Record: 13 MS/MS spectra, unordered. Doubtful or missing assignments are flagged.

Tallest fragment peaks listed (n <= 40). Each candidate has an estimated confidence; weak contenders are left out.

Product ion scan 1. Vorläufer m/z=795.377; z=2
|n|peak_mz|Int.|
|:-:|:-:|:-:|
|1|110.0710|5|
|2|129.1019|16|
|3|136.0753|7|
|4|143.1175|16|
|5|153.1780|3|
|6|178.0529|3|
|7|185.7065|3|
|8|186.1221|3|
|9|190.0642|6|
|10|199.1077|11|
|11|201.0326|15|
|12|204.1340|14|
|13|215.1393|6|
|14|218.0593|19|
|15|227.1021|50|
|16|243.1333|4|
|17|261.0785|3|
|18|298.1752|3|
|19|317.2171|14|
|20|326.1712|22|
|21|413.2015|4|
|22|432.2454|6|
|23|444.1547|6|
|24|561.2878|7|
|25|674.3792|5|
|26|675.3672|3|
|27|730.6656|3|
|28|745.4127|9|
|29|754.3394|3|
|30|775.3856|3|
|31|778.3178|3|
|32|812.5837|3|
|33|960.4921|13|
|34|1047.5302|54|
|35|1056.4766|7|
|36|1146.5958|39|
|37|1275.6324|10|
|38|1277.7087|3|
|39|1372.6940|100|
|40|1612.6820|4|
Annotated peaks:
mz,ion
1372.6940,y13
218.0593,b2
129.1019,y1-H2O
960.4921,y9
1275.6324,y12
190.0642,a2
413.2015,internal PSLD
298.1752,internal PSL
Peptide matches:
* GC(cam)PSLDADKDGVLDK | toss-up

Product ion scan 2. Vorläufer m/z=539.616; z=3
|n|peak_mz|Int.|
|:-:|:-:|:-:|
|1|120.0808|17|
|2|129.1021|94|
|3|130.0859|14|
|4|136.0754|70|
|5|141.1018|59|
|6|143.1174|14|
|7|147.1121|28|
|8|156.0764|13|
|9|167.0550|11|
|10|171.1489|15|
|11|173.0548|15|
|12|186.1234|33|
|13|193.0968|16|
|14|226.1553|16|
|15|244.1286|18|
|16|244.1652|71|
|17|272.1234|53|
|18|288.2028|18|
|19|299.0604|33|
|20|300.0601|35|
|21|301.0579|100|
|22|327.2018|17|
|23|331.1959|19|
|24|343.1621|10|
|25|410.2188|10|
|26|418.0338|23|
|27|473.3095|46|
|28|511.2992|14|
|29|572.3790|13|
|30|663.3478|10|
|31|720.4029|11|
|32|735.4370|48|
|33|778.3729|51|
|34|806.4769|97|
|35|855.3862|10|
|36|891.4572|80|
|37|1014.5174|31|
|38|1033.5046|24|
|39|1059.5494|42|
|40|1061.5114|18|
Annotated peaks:
mz,ion
129.1021,y1-H2O
244.1652,y2
136.0754,imm. Y
147.1121,y1
226.1553,y2-H2O
130.0859,y1-NH3
855.3862,b7
Peptide matches:
* KTVSYM(ox)EYQVKPK | very likely

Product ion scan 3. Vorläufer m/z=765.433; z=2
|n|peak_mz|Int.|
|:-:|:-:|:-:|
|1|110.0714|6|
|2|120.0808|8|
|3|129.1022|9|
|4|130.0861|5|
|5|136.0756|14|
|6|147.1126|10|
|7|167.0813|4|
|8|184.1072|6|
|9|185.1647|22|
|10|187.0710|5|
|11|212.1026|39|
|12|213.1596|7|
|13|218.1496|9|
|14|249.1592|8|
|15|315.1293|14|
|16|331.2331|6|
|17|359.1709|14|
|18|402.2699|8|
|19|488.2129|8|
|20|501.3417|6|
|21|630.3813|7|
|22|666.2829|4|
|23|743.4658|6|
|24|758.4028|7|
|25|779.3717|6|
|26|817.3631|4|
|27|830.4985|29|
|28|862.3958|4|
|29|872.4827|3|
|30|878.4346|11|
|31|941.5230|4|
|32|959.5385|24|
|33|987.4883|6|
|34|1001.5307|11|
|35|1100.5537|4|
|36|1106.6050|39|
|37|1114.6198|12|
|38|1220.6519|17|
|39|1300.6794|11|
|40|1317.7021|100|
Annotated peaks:
mz,ion
1317.7021,y12
212.1026,internal PN
1106.6050,y10
830.4985,y8
959.5385,y9
185.1647,a2
1220.6519,y11
359.1709,internal PNF
1300.6794,y12-NH3
147.1126,y1
129.1022,y1-H2O
218.1496,y2
402.2699,y4
120.0808,imm. F
488.2129,internal PNFE
213.1596,b2
630.3813,y6
743.4658,y7
501.3417,y5
331.2331,y3
184.1072,internal PN-CO
130.0861,y1-NH3
941.5230,y9-H2O
Peptide matches:
* VLPNFESLEVALAK | near certain

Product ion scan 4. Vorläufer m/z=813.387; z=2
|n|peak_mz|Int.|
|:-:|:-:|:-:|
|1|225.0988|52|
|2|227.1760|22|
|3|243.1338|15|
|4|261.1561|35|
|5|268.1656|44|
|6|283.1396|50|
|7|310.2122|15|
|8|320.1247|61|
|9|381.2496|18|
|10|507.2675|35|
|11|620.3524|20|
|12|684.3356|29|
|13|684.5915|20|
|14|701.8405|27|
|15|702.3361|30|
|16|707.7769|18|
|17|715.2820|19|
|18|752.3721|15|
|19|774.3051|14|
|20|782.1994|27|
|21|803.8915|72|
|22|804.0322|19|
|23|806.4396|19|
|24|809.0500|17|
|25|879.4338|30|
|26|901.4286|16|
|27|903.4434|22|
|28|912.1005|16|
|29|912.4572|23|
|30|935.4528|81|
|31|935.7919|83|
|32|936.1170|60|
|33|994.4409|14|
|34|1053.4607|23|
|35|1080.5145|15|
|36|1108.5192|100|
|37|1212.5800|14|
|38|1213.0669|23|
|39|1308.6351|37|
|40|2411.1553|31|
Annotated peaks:
mz,ion
261.1561,y2
879.4338,b7
903.4434,y7
243.1338,b2
Peptide matches:
* IEYETSRIEDENK | likely
* QSTSLC(cam)DNVIQFGR with an M+1 precursor | long shot
The evidence is split between these peptides.

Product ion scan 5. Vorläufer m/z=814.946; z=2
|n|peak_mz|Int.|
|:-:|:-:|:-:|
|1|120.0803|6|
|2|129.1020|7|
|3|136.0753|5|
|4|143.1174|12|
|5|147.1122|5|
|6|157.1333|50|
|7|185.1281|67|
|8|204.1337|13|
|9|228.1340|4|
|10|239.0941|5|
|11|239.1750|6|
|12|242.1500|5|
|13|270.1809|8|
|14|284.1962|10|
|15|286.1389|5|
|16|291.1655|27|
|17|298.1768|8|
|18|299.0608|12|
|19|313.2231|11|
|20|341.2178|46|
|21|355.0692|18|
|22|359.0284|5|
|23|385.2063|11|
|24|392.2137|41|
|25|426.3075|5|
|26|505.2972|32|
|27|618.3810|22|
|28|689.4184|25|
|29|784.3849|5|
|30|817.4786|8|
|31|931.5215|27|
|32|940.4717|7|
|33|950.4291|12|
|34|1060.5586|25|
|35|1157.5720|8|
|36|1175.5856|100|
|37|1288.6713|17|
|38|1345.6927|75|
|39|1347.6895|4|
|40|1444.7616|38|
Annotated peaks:
mz,ion
1175.5856,y11
1345.6927,y13
185.1281,b2
157.1333,a2
341.2178,b4
392.2137,y4
1444.7616,y14
505.2972,y5
291.1655,y3
931.5215,y9
1060.5586,y10
689.4184,y7
618.3810,y6
1288.6713,y12
204.1337,y2
385.2063,internal VGID
313.2231,a4
284.1962,b3
270.1809,internal IVG
1157.5720,y11-H2O
817.4786,y8
940.4717,b9
129.1020,y1-H2O
286.1389,internal GID
147.1122,y1
Peptide matches:
* AIVGIDENQALLTSGK | near certain

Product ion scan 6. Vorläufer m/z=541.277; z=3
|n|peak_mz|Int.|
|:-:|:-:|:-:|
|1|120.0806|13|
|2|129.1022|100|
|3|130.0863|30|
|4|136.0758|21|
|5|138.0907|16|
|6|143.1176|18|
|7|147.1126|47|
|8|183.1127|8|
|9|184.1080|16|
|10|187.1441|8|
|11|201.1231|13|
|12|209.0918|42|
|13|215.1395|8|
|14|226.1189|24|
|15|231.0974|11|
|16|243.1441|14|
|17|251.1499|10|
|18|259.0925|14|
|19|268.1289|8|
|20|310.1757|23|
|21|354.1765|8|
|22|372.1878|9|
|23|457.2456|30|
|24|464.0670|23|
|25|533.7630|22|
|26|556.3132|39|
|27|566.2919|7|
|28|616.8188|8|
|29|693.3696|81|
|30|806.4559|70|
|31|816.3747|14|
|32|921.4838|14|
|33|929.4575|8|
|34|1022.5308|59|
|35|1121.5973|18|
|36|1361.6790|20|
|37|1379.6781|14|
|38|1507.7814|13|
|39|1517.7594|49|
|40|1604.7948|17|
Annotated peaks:
mz,ion
129.1022,y1-H2O
693.3696,y5
806.4559,y6
1022.5308,y8
147.1126,y1
556.3132,y4
130.0863,y1-NH3
457.2456,y3
226.1189,b2-NH3
310.1757,y2
533.7630,b9²⁺
136.0758,imm. Y
1361.6790,y11-H2O
1121.5973,y9
259.0925,internal EE
816.3747,b7
921.4838,y7
1379.6781,y11
243.1441,b2
201.1231,internal VT
1507.7814,y12
120.0806,imm. F
231.0974,internal EE-CO
251.1499,internal LH
372.1878,b3
929.4575,b8
616.8188,y10-H2O²⁺
183.1127,internal VT-H2O
354.1765,b3-H2O
Peptide matches:
* NKEEVTDLHVFYK | near certain

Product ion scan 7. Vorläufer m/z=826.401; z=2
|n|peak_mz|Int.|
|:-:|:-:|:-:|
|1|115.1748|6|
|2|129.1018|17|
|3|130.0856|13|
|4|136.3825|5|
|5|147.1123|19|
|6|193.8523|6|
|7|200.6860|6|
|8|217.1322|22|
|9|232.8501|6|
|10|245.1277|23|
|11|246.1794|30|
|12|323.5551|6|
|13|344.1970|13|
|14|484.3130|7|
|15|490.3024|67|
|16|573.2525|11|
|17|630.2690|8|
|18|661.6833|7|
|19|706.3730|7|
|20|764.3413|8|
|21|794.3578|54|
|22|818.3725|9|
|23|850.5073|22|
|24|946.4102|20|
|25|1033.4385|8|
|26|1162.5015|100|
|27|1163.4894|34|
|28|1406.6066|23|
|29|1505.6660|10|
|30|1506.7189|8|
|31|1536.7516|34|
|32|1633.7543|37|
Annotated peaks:
mz,ion
1162.5015,b11
490.3024,y4
1536.7516,y14
246.1794,y2
1406.6066,b13
245.1277,internal PF
217.1322,internal PF-CO
946.4102,b9
147.1123,y1
129.1018,y1-H2O
130.0856,y1-NH3
344.1970,internal PFV
1505.6660,b14
630.2690,b12²⁺
1033.4385,b10
706.3730,y6
Peptide matches:
* DRDSATNSVSEPFVK | near certain

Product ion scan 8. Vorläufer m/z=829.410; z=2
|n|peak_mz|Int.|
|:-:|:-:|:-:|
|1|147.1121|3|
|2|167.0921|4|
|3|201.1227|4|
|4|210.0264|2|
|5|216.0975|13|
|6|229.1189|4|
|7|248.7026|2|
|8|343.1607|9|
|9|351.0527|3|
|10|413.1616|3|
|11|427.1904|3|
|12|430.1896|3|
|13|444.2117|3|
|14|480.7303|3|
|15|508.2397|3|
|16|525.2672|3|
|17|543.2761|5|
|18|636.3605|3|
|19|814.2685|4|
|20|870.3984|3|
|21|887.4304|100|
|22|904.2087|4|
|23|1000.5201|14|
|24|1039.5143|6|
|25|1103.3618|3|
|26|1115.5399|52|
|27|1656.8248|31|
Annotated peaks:
mz,ion
887.4304,y9
1115.5399,y11
1000.5201,y10
216.0975,internal TN
1039.5143,b10
543.2761,b5
229.1189,b2
201.1227,a2
525.2672,b5-H2O
444.2117,b4
427.1904,b4-NH3
870.3984,y9-NH3
Peptide matches:
* EVTNVDLPNGGTTNAR | very likely

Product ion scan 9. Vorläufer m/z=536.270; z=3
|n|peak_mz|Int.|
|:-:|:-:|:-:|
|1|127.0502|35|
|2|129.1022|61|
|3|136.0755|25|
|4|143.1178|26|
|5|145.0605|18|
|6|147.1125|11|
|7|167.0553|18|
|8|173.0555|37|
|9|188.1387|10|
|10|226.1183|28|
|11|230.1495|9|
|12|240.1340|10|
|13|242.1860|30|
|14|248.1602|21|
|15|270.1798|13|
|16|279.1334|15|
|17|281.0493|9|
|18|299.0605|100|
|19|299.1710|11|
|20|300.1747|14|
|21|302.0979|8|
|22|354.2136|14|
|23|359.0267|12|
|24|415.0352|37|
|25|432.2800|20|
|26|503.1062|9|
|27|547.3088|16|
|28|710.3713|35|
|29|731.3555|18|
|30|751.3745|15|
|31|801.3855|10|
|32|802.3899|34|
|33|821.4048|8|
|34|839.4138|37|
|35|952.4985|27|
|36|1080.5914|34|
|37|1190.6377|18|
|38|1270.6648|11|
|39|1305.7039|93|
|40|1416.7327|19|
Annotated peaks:
mz,ion
1305.7039,y11
129.1022,y1-H2O
173.0555,b2
839.4138,y7
710.3713,y6
1080.5914,y9
242.1860,internal KI
226.1183,internal PQ
952.4985,y8
136.0755,imm. Y
248.1602,y2
432.2800,y4
1416.7327,y12-H2O
145.0605,a2
1190.6377,y10-H2O
547.3088,y5
354.2136,internal PQK
147.1125,y1
230.1495,y2-H2O
302.0979,b3
821.4048,y7-H2O
Peptide matches:
* GDEPQKIEYDALTK | near certain

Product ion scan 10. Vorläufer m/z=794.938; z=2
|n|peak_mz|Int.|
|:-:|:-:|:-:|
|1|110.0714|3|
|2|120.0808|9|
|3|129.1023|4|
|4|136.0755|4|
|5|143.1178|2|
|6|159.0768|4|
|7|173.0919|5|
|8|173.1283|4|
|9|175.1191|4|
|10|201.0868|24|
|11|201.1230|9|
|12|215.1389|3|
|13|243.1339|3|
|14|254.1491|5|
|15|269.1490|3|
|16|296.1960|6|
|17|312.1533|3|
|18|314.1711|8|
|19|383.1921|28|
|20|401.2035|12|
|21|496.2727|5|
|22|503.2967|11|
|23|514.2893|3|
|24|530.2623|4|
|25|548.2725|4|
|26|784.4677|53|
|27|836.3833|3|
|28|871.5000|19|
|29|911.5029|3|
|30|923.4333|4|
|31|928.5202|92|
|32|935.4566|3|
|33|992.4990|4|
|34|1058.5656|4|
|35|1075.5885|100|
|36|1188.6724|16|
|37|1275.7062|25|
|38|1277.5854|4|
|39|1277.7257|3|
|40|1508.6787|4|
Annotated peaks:
mz,ion
1075.5885,y10
928.5202,y9
784.4677,y7
383.1921,b4-H2O
1275.7062,y12
201.0868,b2
871.5000,y8
1188.6724,y11
401.2035,b4
503.2967,y4
120.0808,imm. F
201.1230,internal IS
314.1711,b3
173.0919,a2
496.2727,b5-H2O
173.1283,internal IS-CO
175.1191,y1
1058.5656,y10-NH3
911.5029,y9-NH3
215.1389,internal IT
243.1339,internal EI
514.2893,b5
Peptide matches:
* AEISLFGSPAITLNR | near certain

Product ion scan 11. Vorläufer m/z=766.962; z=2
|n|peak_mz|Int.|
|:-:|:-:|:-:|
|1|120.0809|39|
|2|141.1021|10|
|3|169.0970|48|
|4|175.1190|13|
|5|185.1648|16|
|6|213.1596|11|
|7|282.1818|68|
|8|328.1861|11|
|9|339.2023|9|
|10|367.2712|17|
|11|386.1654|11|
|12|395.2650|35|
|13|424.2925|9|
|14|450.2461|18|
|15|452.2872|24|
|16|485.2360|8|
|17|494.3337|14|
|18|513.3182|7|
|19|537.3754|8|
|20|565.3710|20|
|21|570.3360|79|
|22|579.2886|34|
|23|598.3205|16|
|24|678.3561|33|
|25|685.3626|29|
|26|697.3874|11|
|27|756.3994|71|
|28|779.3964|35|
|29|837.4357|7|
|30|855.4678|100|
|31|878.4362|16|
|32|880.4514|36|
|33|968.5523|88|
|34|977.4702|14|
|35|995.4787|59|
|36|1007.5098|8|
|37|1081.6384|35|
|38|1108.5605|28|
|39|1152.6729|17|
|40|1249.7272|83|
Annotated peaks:
mz,ion
855.4678,y9
968.5523,y10
1249.7272,y13
570.3360,y6
756.3994,y8
282.1818,internal IPA
169.0970,internal PA
395.2650,internal IPAI
1081.6384,y11
685.3626,y7
452.2872,b5
565.3710,b6
1152.6729,y12
185.1648,internal IV-CO
494.3337,internal PAIIV
175.1190,y1
213.1596,internal IV
141.1021,internal PA-CO
339.2023,internal GIPA
424.2925,a5
537.3754,a6
513.3182,y5
Peptide matches:
* LGIPAIIVADGPAGLR | near certain

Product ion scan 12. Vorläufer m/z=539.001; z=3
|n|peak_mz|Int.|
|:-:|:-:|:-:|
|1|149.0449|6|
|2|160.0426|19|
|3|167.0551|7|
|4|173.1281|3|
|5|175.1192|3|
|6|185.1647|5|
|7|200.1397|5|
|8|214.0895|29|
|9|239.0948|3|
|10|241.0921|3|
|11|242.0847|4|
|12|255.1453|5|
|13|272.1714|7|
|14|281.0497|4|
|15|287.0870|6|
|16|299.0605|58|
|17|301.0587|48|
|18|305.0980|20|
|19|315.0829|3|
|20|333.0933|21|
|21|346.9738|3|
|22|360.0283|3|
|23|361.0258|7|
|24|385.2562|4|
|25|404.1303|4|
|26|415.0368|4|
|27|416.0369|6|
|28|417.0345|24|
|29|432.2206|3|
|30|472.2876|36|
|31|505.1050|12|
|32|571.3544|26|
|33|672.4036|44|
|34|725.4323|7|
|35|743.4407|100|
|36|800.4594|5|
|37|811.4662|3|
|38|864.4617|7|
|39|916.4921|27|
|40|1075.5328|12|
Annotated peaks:
mz,ion
571.3544,b9²⁺
200.1397,a2
175.1192,y1
Peptide matches:
* (ac)-KGLKIIFWIIWR | toss-up
* K(ac)GLKIIFWIIWR | long shot
These differ only in where the modification sits.

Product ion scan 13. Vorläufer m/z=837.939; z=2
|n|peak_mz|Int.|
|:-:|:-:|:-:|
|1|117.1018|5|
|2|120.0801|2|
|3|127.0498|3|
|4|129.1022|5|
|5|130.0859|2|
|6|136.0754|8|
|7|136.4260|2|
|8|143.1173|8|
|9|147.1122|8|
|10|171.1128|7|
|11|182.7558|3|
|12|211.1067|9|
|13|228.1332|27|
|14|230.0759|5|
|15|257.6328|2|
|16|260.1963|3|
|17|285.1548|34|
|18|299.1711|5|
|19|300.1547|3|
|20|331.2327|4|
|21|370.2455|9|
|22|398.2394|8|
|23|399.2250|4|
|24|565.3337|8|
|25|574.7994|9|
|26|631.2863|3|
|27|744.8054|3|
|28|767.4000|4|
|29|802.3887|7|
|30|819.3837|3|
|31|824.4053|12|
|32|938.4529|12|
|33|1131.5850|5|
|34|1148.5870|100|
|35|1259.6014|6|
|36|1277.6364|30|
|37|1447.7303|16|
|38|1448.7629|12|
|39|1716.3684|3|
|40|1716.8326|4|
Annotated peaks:
mz,ion
1148.5870,y11
285.1548,b3
1277.6364,y12
228.1332,b2
1447.7303,y14
824.4053,y8
938.4529,y9
370.2455,a4
211.1067,b2-NH3
574.7994,y11²⁺
398.2394,b4
565.3337,y5
143.1173,internal GI-CO
147.1122,y1
136.0754,imm. Y
171.1128,internal GI
299.1711,internal QGI
129.1022,y1-H2O
767.4000,y7
331.2327,y3
300.1547,internal GIE
260.1963,y2
130.0859,y1-NH3
Peptide matches:
* VQGIEPINGSDAYAIK | near certain

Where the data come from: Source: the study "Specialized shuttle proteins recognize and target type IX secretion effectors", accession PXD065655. Origin (species): Flavobacterium johnsoniae. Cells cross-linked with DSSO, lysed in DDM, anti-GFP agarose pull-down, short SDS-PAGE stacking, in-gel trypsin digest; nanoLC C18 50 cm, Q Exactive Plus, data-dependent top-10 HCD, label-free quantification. Protein digestion was performed with trypsin. The measurements were made on Q Exactive Plus. Processing: isotope clusters collapsed and converted to charge 1; other peaks left as measured.